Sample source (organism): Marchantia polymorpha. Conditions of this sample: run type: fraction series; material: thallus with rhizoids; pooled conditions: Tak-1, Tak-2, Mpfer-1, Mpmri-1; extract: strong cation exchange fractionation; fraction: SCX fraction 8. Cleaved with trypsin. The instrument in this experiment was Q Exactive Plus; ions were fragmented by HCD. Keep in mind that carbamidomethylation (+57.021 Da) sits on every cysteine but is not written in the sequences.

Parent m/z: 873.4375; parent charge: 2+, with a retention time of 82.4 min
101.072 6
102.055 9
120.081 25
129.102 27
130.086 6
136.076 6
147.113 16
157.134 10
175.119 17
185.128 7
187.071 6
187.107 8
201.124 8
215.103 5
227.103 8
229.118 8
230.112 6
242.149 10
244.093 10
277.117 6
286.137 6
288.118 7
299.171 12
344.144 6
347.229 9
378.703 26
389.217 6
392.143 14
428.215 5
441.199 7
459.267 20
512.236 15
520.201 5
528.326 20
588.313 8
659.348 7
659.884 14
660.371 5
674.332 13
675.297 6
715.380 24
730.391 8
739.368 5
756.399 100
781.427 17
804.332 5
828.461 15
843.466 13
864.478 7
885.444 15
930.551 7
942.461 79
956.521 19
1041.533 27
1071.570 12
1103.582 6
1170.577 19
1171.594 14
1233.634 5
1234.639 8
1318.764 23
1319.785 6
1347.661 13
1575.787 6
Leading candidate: [Gln->pyro-Glu]-QISEAYEVLSDPQKR - fairly confident
Molecular formula: C76H120N20O27
Calculated monoisotopic mass: 1744.8632 Da
Error: -1.6 ppm
Intensity explained: 15%
Residues whose order the peaks leave open: Q1-E4, S10-D11, P12-K14
Peaks accounted for:
528.326,y4
175.119,y1
512.236,b5
843.466,y7
1071.570,y9
102.055,immonium E
1234.639,y10
730.391,y6
441.199,b4
101.072,immonium Q
675.297,b6
136.076,immonium Y
804.332,b7